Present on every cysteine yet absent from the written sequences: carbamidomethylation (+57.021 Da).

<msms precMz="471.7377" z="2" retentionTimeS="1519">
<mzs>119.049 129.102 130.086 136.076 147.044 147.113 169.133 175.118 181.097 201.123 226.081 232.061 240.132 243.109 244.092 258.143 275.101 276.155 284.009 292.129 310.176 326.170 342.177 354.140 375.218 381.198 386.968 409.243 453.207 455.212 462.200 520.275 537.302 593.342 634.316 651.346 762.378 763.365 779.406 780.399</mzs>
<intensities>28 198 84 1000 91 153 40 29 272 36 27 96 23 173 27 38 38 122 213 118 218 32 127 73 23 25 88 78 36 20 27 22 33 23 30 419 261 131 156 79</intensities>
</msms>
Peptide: YQNQVYK
ID confidence: 0.99
Theoretical neutral mass: 941.4607 Da; Taxon: Homo sapiens; Neutral mass: 941.461 Da; Residues whose order the peaks leave open: none
Peak identities:
- y1-H2O, 129.102
- y1-NH3, 130.086
- imm Y, 136.076
- y1, 147.113
- int(QN), 243.109
- b2-NH3, 275.101
- b2, 292.129
- y2, 310.176
- int(NQV), 342.177
- y3, 409.243
- y4-NH3, 520.275
- y4, 537.302
- y5-NH3, 634.316
- y5, 651.346
- y6-NH3, 762.378
- y6, 779.406

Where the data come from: Sample source (organism): Homo sapiens. The sample was digested using trypsin. Tandem mass spectra were obtained by HCD.